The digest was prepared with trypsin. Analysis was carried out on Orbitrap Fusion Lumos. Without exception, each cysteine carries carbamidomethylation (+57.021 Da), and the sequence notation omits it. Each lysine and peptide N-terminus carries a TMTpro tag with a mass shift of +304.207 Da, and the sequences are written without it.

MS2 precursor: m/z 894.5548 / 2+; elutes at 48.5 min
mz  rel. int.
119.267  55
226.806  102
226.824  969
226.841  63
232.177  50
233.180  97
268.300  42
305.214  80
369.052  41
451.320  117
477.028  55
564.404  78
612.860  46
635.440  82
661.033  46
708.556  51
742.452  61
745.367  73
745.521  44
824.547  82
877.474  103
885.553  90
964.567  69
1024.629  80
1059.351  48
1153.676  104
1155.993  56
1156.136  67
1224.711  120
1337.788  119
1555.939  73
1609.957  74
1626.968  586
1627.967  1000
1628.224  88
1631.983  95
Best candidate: SKAEQ[Deamidated]ALK [0.99]
Monoisotopic mass: 1787.0974 Da; Explained intensity: 21%; Observed mass: 1787.095 Da
Peak identities:
- cleaved tag, 305.214
- y1, 451.320
- y2, 564.404
- b6²⁺, 612.860
- y3, 635.440
- b2, 824.547
- prec-H2O²⁺, 885.553
- y6, 964.567
- b4, 1024.629
- b5, 1153.676
- b6, 1224.711
- b7, 1337.788